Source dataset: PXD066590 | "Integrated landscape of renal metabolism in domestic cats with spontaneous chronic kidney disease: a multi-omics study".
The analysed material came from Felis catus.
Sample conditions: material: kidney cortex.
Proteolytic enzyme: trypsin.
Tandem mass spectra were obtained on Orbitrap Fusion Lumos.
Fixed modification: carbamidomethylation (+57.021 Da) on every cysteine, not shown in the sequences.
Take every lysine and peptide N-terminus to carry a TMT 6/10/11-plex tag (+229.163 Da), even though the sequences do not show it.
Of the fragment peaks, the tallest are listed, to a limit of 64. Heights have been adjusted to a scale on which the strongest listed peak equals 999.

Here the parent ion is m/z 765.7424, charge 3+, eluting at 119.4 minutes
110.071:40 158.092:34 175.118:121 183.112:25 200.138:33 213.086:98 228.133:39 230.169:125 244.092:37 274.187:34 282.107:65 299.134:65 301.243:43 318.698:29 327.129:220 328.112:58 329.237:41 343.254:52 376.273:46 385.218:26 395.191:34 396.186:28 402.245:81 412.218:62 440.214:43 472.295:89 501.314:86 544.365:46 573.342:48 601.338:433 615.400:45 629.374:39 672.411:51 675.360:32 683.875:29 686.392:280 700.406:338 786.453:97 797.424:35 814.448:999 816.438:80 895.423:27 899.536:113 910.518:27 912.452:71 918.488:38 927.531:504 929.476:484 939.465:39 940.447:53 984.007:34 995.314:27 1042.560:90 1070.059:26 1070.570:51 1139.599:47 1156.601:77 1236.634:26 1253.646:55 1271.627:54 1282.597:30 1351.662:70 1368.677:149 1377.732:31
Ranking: {"IEEVNLPDNINEGQVQVR": "near certain, 99%"}
Mods: only the fixed ones | Theoretical neutral mass: 2294.2069 Da | Precursor error: -0.7 ppm | Cleavages seen: 16 of 17 | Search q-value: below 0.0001 | From protein: Prostaglandin reductase 2 (PTGR2, A0ABI8A830) | Location: 83-100 | Observed mass: 2294.205 Da | Stretches of unproven order: N11-E12
What each peak is:
b5	814.448
b6	927.531
y8	929.476
b3	601.338
b4	700.406
y6	686.392
internal-PDN	327.129
y12	1368.677
whole tag	230.169
y1	175.118
a6	899.536
internal-PD	213.086
a5	786.453
y9	1042.560
b2	472.295
y4	501.314
y3	402.245
y10	1156.601
y12-NH3	1351.662
b9	1253.646
y11	1271.627
b1	343.254
a4	672.411
a3	573.342
internal-NLPD	440.214
internal-NL	228.133
y5	629.374
internal-NE	244.092
b5-NH3	797.424
y2	274.187
y1-NH3	158.092
internal-NL-CO	200.138
y3-NH3	385.218
b9-NH3	1236.634